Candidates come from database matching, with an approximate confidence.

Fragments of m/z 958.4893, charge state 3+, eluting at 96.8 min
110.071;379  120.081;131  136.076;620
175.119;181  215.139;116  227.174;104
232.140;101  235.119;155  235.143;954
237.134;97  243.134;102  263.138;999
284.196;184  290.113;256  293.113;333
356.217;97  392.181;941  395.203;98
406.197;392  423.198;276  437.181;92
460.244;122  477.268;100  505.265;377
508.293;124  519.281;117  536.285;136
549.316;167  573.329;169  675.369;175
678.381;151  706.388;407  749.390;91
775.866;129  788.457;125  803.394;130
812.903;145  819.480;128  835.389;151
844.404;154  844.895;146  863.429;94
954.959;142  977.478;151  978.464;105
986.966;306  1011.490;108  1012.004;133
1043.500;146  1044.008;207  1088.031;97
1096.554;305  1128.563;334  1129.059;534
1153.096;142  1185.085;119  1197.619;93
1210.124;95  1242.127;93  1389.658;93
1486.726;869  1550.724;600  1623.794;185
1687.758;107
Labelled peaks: y1 +R = 175.12, y4 +NLF = 549.32, y6 +AE = 749.39, y7 +N = 863.43, y8 +N = 977.48, y13 = 1550.72, y13++ = 775.87, y14 +H = 1687.76, y14++ = 844.40, y17++ +GEV = 986.97, y18++ +L = 1043.50, y20++ +GL = 1128.56, y21++ +L = 1185.09, b2 +VY = 263.14, b3 +E = 392.18, b4 +L = 505.27, b6 +LG = 675.37, b7 +L = 788.46, y13-CH4SO = 1486.73, y14-CH4SO = 1623.79, y14-H2O++ = 835.39, y17-CH4SO++ = 954.96, y17-NH3++ = 978.46, y20-CH4SO++ = 1096.55, y21-CH4SO++ = 1153.10, a2 = 235.14, a4 = 477.27, internal EL-CO = 215.14, internal LL = 227.17, internal HP = 235.12, internal VH = 237.13, internal EL = 243.13, internal LLG = 284.20, internal YE = 293.11, internal ELL = 356.22, internal YEL = 406.20, internal GEVH = 423.20, internal YELL = 519.28, imm. H = 110.07, imm. F = 120.08, imm. Y = 136.08, y18++ iso1 = 1044.01, y20++ iso1 = 1129.06
Peptide: VYELLGLLGEVHPSEM(ox)INNAENLFR (confidence 99%)
Formula: C128H201N33O40S | Calculated mass: 2872.4429 Da | Precursor error: +1.1 ppm | Share of listed intensity explained: 80% | Backbone bonds with an ion: 14 of 24 | Protein match: DNA-dependent protein kinase catalytic subunit (PRKDC, P78527) | Organism: Homo sapiens | Residues whose order the peaks leave open: V1-Y2, G9-V11, P13-I17, A20-E21, N22-F24

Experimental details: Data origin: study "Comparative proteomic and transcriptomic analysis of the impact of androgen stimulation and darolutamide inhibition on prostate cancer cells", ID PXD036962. Sample origin: Homo sapiens. Experimental condition: strain: VCaP; material: prostate cancer cell line. enzyme=trypsin. Instrument: Q Exactive Plus, HCD.